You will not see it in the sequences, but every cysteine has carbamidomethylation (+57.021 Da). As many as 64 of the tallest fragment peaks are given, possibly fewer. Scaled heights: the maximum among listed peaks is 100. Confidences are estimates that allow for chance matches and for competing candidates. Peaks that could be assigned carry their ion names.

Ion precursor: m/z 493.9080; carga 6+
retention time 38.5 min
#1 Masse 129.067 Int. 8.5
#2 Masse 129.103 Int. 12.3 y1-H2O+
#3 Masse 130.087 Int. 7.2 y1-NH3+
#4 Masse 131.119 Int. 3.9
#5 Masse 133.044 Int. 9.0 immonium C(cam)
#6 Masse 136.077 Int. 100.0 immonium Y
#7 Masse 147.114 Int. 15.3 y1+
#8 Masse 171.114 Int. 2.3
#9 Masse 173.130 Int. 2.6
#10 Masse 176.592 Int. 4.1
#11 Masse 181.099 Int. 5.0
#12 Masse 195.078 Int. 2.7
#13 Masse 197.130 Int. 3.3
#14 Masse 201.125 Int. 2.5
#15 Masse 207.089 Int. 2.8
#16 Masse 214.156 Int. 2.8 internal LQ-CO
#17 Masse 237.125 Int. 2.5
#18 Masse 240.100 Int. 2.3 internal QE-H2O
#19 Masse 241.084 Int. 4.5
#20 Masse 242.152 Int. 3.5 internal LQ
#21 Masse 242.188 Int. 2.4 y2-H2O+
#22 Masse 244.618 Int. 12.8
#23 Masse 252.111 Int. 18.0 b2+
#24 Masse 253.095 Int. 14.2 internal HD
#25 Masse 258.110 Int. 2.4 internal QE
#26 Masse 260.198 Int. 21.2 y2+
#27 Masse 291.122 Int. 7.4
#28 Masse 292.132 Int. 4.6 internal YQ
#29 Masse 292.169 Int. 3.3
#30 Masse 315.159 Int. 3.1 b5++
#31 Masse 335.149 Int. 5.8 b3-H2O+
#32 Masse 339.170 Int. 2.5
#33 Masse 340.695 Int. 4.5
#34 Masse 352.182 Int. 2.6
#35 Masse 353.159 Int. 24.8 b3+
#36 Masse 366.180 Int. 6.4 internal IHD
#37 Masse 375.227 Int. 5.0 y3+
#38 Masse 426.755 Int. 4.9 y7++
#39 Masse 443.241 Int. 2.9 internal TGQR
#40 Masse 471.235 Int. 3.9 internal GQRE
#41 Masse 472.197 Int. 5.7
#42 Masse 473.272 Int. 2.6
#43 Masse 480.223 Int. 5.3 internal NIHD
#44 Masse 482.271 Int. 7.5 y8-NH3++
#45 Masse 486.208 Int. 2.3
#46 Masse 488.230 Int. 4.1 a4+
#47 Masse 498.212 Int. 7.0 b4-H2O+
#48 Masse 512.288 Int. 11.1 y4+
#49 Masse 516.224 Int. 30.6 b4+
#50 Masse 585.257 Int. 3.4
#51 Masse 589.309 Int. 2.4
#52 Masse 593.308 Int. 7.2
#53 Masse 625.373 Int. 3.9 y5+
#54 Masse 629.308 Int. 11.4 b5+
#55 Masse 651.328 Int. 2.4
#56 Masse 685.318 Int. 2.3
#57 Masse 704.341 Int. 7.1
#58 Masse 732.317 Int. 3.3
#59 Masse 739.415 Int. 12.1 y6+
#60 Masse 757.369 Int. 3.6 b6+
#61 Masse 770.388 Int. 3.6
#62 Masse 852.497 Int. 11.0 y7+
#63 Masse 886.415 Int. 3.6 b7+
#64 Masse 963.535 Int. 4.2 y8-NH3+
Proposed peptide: HNTYLQECTGQREPTYQLNIHDIK [very high, 99%]
Mods: only the fixed ones | Molecular formula: C127H196N38O42S | Calculated mass: 2957.4090 Da | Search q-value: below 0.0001 | Order taken from the database: H1-N2, C8-Q17

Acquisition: Digestion: trypsin. Measured on Orbitrap Exploris 480 (HCD).